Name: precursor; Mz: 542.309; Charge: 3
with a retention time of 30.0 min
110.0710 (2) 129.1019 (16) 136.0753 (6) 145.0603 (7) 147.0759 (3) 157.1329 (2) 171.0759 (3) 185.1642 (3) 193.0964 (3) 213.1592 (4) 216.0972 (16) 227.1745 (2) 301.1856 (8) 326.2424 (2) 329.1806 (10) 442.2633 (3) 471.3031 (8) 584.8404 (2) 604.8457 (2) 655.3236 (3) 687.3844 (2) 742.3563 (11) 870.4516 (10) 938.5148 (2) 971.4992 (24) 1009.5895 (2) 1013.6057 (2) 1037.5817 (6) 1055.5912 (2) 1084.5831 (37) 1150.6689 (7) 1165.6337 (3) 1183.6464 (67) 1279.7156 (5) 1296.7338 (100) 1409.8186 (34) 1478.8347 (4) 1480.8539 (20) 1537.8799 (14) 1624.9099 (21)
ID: SGAIIVLTKSGRSAHQ, probability 0.99
Chemical formula: C69H121N23O22
Monoisotopic mass: 1623.9057 Da
Matched intensity: 86%
Bond coverage: 11 of 15
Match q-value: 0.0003
Residues whose order the peaks leave open: G11-H15
Fragment matches: imm H = 110.0710; b2 = 145.0603; y1 = 147.0759; int IV-CO = 185.1642; int IV = 213.1592; b3 = 216.0972; int II = 227.1745; a4 = 301.1856; int IIV = 326.2424; b4 = 329.1806; b5 = 442.2633; y6 = 655.3236; y7 = 742.3563; y8 = 870.4516; y9 = 971.4992; y10 = 1084.5831; y11-H2O = 1165.6337; y11 = 1183.6464; y12-NH3 = 1279.7156; y12 = 1296.7338; y13 = 1409.8186; b15 = 1478.8347; y14 = 1480.8539; y15 = 1537.8799; parent = 1624.9099

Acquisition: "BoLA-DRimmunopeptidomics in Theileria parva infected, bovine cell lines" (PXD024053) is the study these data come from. The sample is from Bos taurus. The analysis was done without digesting the sample with a protease.